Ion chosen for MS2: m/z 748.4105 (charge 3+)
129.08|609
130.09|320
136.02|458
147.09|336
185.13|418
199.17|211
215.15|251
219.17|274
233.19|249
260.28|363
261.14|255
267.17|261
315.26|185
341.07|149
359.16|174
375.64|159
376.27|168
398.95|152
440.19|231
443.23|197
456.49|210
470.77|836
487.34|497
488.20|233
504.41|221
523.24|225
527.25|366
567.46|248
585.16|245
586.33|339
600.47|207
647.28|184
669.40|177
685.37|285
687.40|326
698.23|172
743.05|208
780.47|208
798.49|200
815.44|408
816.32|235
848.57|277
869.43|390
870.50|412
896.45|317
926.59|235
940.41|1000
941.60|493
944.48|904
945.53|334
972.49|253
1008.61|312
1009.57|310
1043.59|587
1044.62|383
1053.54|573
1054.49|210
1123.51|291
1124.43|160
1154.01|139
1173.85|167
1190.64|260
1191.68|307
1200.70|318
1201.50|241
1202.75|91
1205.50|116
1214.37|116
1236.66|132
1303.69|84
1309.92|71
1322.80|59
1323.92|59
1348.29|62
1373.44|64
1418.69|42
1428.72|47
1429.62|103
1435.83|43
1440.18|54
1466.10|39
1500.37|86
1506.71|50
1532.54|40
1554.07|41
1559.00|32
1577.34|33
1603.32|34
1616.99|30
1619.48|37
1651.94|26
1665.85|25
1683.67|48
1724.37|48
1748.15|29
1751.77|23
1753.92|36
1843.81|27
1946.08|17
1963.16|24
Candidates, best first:
  AHQFTIGNALFVEQTVNILK 99%
Chemical formula: C103H163N27O29
Explained intensity: 50%
Bonds covered: 13 of 19
Measured neutral mass: 2242.210 Da
Stretches of unproven order: A1-T5, G7-N8, N17-I18
Peaks accounted for: {"y1": 147.09, "y2": 260.28, "y4": 487.34, "y5": 586.33, "y6": 687.40, "y7": 815.44, "y8": 944.48, "y9": 1043.59, "y10": 1190.64, "y11": 1303.69, "b5": 585.16, "b6": 698.23, "b8": 869.43, "b9": 940.41, "b9++": 470.77, "b10": 1053.54, "b10++": 527.25, "b11": 1200.70, "b13": 1428.72, "y1-H2O": 129.08, "y6-H2O": 669.40, "y7-NH3": 798.49, "y8-H2O": 926.59, "y7 13C": 816.32, "b9 13C": 941.60, "y8 13C": 945.53, "y9 13C": 1044.62, "b10 13C": 1054.49, "b11 13C": 1201.50}

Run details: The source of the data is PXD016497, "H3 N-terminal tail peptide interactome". Organism(s): Xenopus laevis. Experimental condition: material: egg extract; extract: biotinylated H3.3 N-terminal tail peptide pull-down, streptavidin beads. Digested with trypsin. Spectra were recorded on Orbitrap Fusion using HCD fragmentation. Fragment tolerance: 0.5 m/z.